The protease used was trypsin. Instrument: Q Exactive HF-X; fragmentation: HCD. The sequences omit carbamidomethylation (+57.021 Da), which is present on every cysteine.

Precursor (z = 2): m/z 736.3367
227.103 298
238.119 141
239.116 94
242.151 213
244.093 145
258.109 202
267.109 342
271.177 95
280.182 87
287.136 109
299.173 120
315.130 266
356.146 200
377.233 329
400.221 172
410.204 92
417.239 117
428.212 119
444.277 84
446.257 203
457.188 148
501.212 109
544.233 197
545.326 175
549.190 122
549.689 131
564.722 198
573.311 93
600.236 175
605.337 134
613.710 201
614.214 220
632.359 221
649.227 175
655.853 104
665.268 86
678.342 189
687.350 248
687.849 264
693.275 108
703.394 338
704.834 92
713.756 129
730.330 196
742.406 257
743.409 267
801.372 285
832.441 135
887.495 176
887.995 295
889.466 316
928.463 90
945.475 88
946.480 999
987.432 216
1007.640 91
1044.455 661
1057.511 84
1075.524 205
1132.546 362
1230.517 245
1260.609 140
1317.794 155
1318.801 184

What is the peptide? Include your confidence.
LGAGEGGEASVS[+79.9663]PEK[+4.0251] (99%)

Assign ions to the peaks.
227.10 -> int PE | 242.15 -> b3 | 244.09 -> int GEG | 258.11 -> int AGE | 271.18 -> a4 | 280.18 -> y2 | 299.17 -> b4 | 315.13 -> int GAGE | 377.23 -> y3 | 400.22 -> a5 | 410.20 -> b5-H2O | 428.21 -> b5 | 446.26 -> y4-H3PO4 | 544.23 -> y4 | 545.33 -> y5-H3PO4 | 632.36 -> y6-H3PO4 | 687.35 -> precursor-H3PO4^2+ | 687.85 -> precursor-H3PO4^2+ isotope | 703.39 -> y7-H3PO4 | 730.33 -> y6 | 801.37 -> y7 | 832.44 -> y8-H3PO4 | 889.47 -> y9-H3PO4 | 946.48 -> y10-H3PO4 | 987.43 -> y9 | 1044.46 -> y10 | 1075.52 -> y11-H3PO4 | 1132.55 -> y12-H3PO4 | 1230.52 -> y12 | 1260.61 -> y14-H3PO4